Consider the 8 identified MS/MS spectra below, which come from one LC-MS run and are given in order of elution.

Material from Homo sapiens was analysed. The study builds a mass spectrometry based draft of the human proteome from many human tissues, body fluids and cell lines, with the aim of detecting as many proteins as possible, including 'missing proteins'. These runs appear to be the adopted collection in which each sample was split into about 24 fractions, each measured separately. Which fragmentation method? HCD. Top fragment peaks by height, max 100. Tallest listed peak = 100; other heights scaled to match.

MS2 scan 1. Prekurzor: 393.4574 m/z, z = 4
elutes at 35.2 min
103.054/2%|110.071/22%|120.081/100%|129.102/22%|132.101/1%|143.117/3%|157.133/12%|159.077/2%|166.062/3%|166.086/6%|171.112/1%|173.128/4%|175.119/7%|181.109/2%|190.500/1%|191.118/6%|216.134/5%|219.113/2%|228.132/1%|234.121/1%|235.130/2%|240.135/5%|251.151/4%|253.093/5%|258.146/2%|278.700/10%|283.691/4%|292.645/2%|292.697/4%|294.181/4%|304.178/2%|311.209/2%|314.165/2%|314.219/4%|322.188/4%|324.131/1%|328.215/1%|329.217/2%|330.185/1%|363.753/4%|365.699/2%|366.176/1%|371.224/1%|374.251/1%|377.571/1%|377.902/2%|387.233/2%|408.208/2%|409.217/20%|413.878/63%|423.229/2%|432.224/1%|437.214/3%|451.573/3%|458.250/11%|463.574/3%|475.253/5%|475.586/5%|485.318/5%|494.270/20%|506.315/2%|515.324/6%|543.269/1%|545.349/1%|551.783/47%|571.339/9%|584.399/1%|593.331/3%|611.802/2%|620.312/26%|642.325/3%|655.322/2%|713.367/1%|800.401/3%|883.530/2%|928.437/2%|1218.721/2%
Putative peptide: FAIHDAVSAARQER
Conf.: very high, 99%
Backbone bonds with an ion: 12 of 13
Taxon: Homo sapiens
Precursor neutral mass: 1569.800 Da
Peak identities:
175.119: y1
432.224: y3
330.185: y5++
365.699: y6++
409.217: y7++
494.270: y9++
551.783: y10++
620.312: y11++
413.878: y11+++
451.573: y12+++
475.253: y13+++
219.113: b2
235.130: b4++
292.645: b5++
655.322: b6
423.229: b12+++
642.325: y5-NH3
713.367: y6-NH3
800.401: y7-NH3
543.269: y10-NH3++
611.802: y11-NH3++
191.118: a2
143.117: int AV-CO
159.077: int SA
171.112: int AV
240.135: int AVS-H2O
251.151: int IH
253.093: int HD
258.146: int AVS
322.188: int AIH
324.131: int HDA
366.176: int IHD
437.214: int AIHD
110.071: imm. H
120.081: imm. F
475.586: y13+++ isotope

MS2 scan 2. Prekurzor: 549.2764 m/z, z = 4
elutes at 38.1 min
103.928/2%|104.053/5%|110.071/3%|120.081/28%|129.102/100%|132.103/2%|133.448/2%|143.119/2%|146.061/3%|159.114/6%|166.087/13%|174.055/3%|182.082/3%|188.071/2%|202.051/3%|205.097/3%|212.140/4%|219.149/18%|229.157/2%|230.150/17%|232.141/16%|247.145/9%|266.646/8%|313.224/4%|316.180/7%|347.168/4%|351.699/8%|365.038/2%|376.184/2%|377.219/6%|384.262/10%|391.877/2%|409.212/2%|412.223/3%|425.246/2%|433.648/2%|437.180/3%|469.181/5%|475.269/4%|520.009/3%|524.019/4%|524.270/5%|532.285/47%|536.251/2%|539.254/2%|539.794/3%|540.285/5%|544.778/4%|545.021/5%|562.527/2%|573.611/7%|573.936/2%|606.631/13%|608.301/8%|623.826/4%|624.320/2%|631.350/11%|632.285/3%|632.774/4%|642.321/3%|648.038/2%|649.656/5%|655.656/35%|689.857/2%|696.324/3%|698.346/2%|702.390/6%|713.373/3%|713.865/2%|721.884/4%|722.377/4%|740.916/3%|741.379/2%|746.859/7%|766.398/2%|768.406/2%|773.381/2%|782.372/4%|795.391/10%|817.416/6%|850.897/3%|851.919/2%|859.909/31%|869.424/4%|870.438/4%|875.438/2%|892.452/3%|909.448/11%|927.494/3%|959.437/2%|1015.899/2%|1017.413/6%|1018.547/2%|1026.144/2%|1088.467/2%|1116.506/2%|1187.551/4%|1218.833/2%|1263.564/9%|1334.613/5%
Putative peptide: TKFVEGAREVEMDAVGKDGR
Conf.: very high, 99%
Backbone bonds with an ion: 13 of 19
Taxon: Homo sapiens
Precursor neutral mass: 2193.076 Da
Peak identities:
232.141: y2
347.168: y3
532.285: y5
266.646: y5++
631.350: y6
316.180: y6++
702.390: y7
351.699: y7++
817.416: y8
409.212: y8++
539.254: y10++
795.391: y15++
859.909: y16++
573.611: y16+++
909.448: y17++
606.631: y17+++
655.656: y18+++
524.019: y19++++
230.150: b2
377.219: b3
623.826: b11++
746.859: b13++
782.372: b14++
212.140: b2-H2O
544.778: parent-H2O++++
545.021: parent-NH3++++
219.149: int FV-CO
247.145: int FV
376.184: int FVE
104.053: imm. M
120.081: imm. F
524.270: y19++++ isotope

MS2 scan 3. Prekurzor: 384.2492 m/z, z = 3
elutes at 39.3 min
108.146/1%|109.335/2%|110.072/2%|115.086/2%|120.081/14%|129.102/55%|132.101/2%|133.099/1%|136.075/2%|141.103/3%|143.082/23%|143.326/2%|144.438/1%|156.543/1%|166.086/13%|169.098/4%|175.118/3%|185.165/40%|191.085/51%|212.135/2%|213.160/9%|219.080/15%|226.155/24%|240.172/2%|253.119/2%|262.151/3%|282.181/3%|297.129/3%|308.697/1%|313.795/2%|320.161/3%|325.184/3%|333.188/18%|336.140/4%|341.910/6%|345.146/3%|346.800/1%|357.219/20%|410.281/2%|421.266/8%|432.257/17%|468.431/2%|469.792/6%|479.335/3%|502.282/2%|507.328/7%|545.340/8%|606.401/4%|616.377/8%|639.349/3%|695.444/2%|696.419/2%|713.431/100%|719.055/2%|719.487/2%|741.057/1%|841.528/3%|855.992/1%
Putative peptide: VLPKPALVASR
Conf.: very high, 99%
Backbone bonds with an ion: 9 of 10
Taxon: Homo sapiens
Precursor neutral mass: 1149.726 Da
Peak identities:
175.118: y1
262.151: y2
333.188: y3
432.257: y4
545.340: y5
616.377: y6
713.431: y7
357.219: y7++
841.528: y8
421.266: y8++
469.792: y9++
213.160: b2
606.401: b6
719.487: b7
185.165: a2
141.103: int PA-CO
169.098: int PA
226.155: int PK
282.181: int PAL
507.328: int PKPAL

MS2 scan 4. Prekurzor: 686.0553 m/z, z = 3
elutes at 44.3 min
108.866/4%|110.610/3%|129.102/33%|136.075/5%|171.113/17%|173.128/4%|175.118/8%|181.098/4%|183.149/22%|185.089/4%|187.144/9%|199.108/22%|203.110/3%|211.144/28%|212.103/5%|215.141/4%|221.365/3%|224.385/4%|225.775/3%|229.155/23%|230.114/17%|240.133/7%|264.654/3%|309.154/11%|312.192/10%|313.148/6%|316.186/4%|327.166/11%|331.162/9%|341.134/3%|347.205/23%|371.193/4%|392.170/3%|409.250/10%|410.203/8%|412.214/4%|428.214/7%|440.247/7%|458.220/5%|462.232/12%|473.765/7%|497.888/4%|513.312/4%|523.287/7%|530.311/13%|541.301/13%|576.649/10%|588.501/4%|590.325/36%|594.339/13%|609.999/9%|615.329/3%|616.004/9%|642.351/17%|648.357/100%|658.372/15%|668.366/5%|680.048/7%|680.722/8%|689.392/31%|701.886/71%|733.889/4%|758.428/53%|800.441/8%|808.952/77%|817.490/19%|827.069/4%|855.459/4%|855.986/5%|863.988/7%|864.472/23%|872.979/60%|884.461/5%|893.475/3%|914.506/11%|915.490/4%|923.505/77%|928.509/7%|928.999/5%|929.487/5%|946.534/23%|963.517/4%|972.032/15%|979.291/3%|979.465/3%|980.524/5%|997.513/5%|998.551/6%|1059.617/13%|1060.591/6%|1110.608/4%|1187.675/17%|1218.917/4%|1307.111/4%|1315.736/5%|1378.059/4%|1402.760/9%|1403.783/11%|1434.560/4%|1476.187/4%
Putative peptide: LPTQTISQGAIEKVKDATR
Conf.: high, 90%
Backbone bonds with an ion: 16 of 18
Taxon: Homo sapiens
Precursor neutral mass: 2055.144 Da
Peak identities:
175.118: y1
347.205: y3
462.232: y4
590.325: y5
689.392: y6
817.490: y7
409.250: y7++
946.534: y8
473.765: y8++
1059.617: y9
530.311: y9++
1187.675: y11
594.339: y11++
1315.736: y12
658.372: y12++
1402.760: y13
701.886: y13++
758.428: y14++
808.952: y15++
872.979: y16++
923.505: y17++
616.004: y17+++
972.032: y18++
648.357: y18+++
211.144: b2
312.192: b3
440.247: b4
541.301: b5
1110.608: b11
928.509: y8-H2O
800.441: y15-NH3++
863.988: y16-H2O++
864.472: y16-NH3++
914.506: y17-H2O++
963.517: y18-NH3++
523.287: b5-H2O
183.149: a2
680.048: parent-H2O+++
171.113: int PT-CO
181.098: int PT-H2O
199.108: int PT
212.103: int TQ-H2O
230.114: int TQ
309.154: int PTQ-H2O
327.166: int PTQ
331.162: int TQT
371.193: int GAIE
428.214: int PTQT

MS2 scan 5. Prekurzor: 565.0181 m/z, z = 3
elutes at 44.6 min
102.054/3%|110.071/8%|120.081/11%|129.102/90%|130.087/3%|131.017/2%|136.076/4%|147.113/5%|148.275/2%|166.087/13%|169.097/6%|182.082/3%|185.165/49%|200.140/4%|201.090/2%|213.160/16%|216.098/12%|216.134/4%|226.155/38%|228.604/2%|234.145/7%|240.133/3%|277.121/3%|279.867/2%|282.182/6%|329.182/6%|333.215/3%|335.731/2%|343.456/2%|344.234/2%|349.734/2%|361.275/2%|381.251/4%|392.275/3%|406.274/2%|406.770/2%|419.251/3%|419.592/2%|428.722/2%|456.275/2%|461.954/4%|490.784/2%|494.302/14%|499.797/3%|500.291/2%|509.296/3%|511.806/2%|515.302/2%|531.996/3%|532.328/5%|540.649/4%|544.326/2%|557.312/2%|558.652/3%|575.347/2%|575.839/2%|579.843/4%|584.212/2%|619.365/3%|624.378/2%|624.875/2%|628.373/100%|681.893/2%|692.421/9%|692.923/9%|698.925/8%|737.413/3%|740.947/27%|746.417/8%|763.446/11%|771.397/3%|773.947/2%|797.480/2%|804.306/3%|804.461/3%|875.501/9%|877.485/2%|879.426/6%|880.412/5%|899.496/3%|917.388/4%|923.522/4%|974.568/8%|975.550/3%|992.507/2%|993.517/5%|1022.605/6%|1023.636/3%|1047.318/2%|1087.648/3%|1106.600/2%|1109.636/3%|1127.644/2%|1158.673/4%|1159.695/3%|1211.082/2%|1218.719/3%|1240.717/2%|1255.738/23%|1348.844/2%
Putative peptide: VLPKPALVASRVEVSK
Conf.: very high, 99%
Backbone bonds with an ion: 12 of 15
Taxon: Homo sapiens
Precursor neutral mass: 1692.032 Da
Peak identities:
147.113: y1
234.145: y2
333.215: y3
804.461: y7
875.501: y8
974.568: y9
1087.648: y10
544.326: y10++
1158.673: y11
579.843: y11++
1255.738: y12
628.373: y12++
692.421: y13++
740.947: y14++
494.302: y14+++
797.480: y15++
531.996: y15+++
213.160: b2
129.102: y1-H2O
130.087: y1-NH3
216.134: y2-H2O
619.365: y12-H2O++
185.165: a2
169.097: int PA
226.155: int PK
282.182: int PAL
381.251: int PALV
102.054: imm. E
532.328: y15+++ isotope
692.923: y13++ isotope

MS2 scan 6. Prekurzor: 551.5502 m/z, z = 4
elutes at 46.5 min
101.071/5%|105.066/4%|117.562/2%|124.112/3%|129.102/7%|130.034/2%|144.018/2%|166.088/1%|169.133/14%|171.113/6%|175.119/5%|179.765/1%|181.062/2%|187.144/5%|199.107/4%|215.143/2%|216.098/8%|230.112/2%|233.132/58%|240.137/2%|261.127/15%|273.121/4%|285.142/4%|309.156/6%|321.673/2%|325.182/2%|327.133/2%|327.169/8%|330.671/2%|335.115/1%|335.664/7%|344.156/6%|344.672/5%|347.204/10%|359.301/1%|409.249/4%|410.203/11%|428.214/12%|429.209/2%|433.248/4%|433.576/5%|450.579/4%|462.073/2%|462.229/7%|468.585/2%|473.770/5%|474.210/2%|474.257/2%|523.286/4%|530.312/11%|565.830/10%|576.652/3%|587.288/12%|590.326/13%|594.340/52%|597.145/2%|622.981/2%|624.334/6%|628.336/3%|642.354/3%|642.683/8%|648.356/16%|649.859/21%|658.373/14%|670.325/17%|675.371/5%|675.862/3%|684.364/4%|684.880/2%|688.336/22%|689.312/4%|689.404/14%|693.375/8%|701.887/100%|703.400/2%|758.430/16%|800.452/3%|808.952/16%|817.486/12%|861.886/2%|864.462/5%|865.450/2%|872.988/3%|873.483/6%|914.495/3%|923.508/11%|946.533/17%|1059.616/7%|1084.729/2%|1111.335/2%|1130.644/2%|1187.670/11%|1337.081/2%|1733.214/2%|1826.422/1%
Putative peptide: M[Oxidation]LPTQTISQGAIEKVKDATR
Conf.: very high, 99%
Backbone bonds with an ion: 16 of 19
Taxon: Homo sapiens
Precursor neutral mass: 2202.172 Da
Peak identities:
175.119: y1
347.204: y3
462.229: y4
590.326: y5
817.486: y7
409.249: y7++
946.533: y8
473.770: y8++
1059.616: y9
530.312: y9++
1130.644: y10
565.830: y10++
1187.670: y11
594.340: y11++
658.373: y12++
701.887: y13++
758.430: y14++
808.952: y15++
872.988: y16++
923.508: y17++
648.356: y18+++
261.127: b2
587.288: b5
688.336: b6
649.859: y12-NH3++
693.375: y13-NH3++
864.462: y16-NH3++
914.495: y17-H2O++
523.286: b5-CH4SO
624.334: b6-CH4SO
670.325: b6-H2O
233.132: a2
171.113: int PT-CO
199.107: int PT
216.098: int SQ
230.112: int TQ
273.121: int SQG
309.156: int PTQ-H2O
327.169: int PTQ
344.156: int SQGA
428.214: int PTQT
101.071: imm. Q
873.483: y16++ isotope

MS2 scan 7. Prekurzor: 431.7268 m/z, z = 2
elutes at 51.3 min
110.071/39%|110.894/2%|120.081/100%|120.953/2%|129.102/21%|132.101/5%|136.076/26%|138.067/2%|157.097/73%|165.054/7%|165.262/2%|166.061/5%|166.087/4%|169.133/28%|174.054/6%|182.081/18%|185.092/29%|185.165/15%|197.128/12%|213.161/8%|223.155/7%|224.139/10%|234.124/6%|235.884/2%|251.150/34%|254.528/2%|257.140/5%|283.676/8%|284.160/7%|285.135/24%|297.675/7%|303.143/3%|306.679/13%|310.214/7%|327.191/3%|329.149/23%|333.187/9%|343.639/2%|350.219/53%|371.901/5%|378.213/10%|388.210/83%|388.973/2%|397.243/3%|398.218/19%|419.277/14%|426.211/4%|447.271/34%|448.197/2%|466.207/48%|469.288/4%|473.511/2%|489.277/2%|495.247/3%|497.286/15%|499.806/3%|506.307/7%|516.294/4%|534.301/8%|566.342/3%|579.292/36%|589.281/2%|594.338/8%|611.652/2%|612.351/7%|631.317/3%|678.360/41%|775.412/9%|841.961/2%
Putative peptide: SPVLHFY
Conf.: very high, 99%
Backbone bonds with an ion: 6 of 6
Taxon: Homo sapiens
Precursor neutral mass: 861.439 Da
Peak identities:
182.081: y1
329.149: y2
466.207: y3
579.292: y4
678.360: y5
775.412: y6
388.210: y6++
185.092: b2
284.160: b3
397.243: b4
534.301: b5
448.197: y3-H2O
516.294: b5-H2O
157.097: a2
506.307: a5
169.133: int PV-CO
185.165: int VL-CO
197.128: int PV
213.161: int VL
223.155: int LH-CO
251.150: int LH
257.140: int HF-CO
285.135: int HF
310.214: int PVL
350.219: int VLH
398.218: int LHF
447.271: int PVLH
497.286: int VLHF
594.338: int PVLHF
110.071: imm. H
120.081: imm. F
136.076: imm. Y

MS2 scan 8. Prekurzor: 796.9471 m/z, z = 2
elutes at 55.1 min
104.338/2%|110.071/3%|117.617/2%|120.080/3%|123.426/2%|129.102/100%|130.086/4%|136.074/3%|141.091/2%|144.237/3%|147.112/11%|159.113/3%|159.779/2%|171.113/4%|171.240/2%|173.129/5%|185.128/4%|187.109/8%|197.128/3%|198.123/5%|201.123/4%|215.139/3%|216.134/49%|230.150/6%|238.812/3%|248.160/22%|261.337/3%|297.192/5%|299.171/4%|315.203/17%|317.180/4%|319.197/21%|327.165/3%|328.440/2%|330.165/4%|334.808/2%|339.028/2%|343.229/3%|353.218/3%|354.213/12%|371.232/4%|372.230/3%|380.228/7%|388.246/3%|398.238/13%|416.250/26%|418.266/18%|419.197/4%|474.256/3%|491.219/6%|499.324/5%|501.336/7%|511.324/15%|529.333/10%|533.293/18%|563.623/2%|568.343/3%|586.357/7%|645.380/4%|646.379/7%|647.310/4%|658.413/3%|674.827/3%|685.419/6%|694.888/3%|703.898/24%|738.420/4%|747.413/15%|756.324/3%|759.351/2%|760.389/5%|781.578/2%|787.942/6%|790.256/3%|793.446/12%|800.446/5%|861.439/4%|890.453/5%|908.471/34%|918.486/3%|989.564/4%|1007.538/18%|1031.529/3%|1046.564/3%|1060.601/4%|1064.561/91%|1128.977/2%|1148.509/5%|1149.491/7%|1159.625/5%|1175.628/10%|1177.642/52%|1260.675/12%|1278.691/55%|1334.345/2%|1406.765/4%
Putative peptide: VSKTLGVDFIDVATK
Conf.: very high, 99%
Backbone bonds with an ion: 14 of 14
Taxon: Homo sapiens
Precursor neutral mass: 1591.880 Da
Peak identities:
147.112: y1
248.160: y2
319.197: y3
418.266: y4
533.293: y5
646.379: y6
793.446: y7
908.471: y8
1007.538: y9
1064.561: y10
1177.642: y11
1278.691: y12
703.898: y13++
747.413: y14++
187.109: b2
315.203: b3
416.250: b4
529.333: b5
586.357: b6
685.419: b7
800.446: b8
1060.601: b10
1175.628: b11
129.102: y1-H2O
130.086: y1-NH3
230.150: y2-H2O
890.453: y8-H2O
1159.625: y11-H2O
1260.675: y12-H2O
694.888: y13-H2O++
297.192: b3-H2O
398.238: b4-H2O
511.324: b5-H2O
568.343: b6-H2O
159.113: a2
501.336: a5
787.942: parent-H2O++
171.113: int LG
197.128: int TL-H2O
198.123: int SK-H2O
215.139: int TL
216.134: int SK
299.171: int SKT-H2O
317.180: int SKT
120.080: imm. F